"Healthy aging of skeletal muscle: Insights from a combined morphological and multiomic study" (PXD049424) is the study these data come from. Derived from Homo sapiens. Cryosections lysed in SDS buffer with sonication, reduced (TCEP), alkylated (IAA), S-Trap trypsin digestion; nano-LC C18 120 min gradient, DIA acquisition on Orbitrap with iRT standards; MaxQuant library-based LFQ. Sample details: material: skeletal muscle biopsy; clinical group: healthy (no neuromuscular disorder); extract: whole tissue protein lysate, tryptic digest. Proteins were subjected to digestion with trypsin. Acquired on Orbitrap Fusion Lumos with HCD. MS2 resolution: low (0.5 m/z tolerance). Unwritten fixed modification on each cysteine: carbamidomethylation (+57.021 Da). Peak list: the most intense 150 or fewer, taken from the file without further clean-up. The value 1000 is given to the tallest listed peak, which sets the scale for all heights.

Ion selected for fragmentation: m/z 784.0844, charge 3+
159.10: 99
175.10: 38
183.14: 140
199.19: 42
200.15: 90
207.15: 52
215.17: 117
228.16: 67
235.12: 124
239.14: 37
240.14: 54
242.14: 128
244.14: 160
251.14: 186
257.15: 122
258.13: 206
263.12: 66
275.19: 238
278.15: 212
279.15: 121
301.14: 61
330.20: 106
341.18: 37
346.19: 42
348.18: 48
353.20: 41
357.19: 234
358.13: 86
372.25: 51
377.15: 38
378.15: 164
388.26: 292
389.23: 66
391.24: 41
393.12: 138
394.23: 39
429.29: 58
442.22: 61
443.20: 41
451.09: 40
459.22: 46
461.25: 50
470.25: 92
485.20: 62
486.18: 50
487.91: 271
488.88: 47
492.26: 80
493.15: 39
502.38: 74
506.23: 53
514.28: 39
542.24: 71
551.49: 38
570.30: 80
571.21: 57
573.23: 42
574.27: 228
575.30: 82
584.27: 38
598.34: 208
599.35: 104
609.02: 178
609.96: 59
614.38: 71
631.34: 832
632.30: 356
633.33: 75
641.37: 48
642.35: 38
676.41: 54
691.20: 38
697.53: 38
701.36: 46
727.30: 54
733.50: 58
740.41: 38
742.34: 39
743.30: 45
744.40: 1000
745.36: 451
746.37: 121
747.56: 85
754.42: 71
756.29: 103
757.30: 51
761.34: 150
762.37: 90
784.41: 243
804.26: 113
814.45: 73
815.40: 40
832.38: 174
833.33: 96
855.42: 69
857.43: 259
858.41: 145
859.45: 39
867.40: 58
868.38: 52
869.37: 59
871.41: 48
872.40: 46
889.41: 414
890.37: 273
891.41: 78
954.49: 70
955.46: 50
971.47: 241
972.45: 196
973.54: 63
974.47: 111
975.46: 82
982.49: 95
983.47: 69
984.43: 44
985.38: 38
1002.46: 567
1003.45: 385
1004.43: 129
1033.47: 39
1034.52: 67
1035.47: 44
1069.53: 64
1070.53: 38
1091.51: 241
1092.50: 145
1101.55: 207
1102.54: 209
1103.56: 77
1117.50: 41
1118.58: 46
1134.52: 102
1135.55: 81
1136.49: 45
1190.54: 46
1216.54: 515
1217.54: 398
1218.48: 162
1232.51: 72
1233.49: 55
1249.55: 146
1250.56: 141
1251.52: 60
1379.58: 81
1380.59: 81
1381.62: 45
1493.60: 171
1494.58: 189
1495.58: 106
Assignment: FSLIHYAGIVDYNIIGWLQK (confidence 90%)
Elemental formula: C114H168N26O28 | Calculated mass: 2349.2521 Da | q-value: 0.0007 | Source protein: Myosin-7 (MYH7, P12883) | Taxon: Homo sapiens | Measured neutral mass: 2349.231 Da | Termini: one end was not made by the enzyme | Residues whose order the peaks leave open: F1-S2, Q19-K20
Marked peaks: 159.10 -> Imm-W, 207.15 -> a2, 235.12 -> b2, 257.15 -> y2-18, 258.13 -> y2-17, 275.19 -> y2, 330.20 -> b3-18, 348.18 -> b3, 388.26 -> y3, 389.23 -> y3 iso1, 461.25 -> b4, 574.27 -> y4, 575.30 -> y4 iso1, 598.34 -> b5, 599.35 -> b5 iso1, 609.02 -> b11^2+, 631.34 -> y5, 632.30 -> y5 iso1, 743.30 -> b6-18, 744.40 -> y6, 745.36 -> y6 iso1, 761.34 -> b6, 762.37 -> b6 iso1, 832.38 -> b7, 833.33 -> b7 iso1, 857.43 -> y7, 858.41 -> y7 iso1, 871.41 -> b8-18, 889.41 -> b8, 890.37 -> b8 iso1, 954.49 -> y8-17, 955.46 -> y8-17 iso1, 971.47 -> y8, 974.47 -> a9, 982.49 -> b17^2+, 1002.46 -> b9, 1003.45 -> b9 iso1, 1101.55 -> b10, 1102.54 -> b19^2+ or y19^2+, 1134.52 -> y9, 1135.55 -> y9 iso1, 1216.54 -> b11, 1217.54 -> b11 iso1, 1249.55 -> y10, 1250.56 -> y10 iso1, 1379.58 -> b12, 1380.59 -> b12 iso1, 1493.60 -> b13, 1494.58 -> b13 iso1